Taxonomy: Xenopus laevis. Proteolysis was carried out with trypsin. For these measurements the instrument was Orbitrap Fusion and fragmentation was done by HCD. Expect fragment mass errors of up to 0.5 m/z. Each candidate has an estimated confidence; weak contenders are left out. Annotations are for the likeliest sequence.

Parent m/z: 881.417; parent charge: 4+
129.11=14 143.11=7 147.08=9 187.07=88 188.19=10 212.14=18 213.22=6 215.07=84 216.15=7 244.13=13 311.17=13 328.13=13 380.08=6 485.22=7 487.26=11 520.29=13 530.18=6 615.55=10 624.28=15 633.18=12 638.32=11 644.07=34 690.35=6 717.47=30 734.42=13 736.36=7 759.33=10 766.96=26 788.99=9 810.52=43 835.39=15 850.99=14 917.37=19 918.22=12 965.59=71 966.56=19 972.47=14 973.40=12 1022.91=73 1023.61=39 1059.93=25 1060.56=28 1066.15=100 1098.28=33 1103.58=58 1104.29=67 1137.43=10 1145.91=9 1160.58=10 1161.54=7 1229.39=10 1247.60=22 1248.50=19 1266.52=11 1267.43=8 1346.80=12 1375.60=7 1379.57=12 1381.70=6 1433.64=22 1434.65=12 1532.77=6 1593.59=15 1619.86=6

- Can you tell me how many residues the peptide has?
  35 residues.

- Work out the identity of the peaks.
  520.29 = y6 | 633.18 = y7 | 734.42 = y8 | 835.39 = y9 | 972.47 = y10 | 530.18 = y11^2+ | 1160.58 = y12 | 1247.60 = y13 | 624.28 = y13^2+ | 1346.80 = y14 | 1433.64 = y15 | 717.47 = y15^2+ | 1532.77 = y16 | 766.96 = y16^2+ | 1619.86 = y17 | 810.52 = y17^2+ | 917.37 = y19^2+ | 965.59 = y20^2+ | 644.07 = y20^3+ | 1145.91 = y24^2+ | 1022.91 = y31^3+ | 1066.15 = y32^3+ | 1103.58 = y33^3+ | 215.07 = b2 | 328.13 = b3 | 1593.59 = b15 | 244.13 = y2-H2O | 850.99 = y18-H2O^2+ | 311.17 = b3-NH3 | 187.07 = a2 | 1161.54 = y12 M+1 | 1248.50 = y13 M+1 | 1434.65 = y15 M+1

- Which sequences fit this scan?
  TLLEGEESRMSGECAPNVSVSVSTSHTTISGGGSR
Certainty: 99%
Close rivals: none in contention

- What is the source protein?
  Keratin, type II cytoskeletal 1 (KRT1, P04264, Homo sapiens), residues 484 to 518.

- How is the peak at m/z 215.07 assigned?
  m/z 215.07: b2, the first 2 residues (TL), charge 1+.

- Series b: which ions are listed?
  b2, b3 and b15.

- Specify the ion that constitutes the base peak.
  m/z 1066.15 is labelled y32^3+, which refers to the last 32 residues (EGEESRMSGECAPNVSVSVSTSHTTISGGGSR), charge 3+.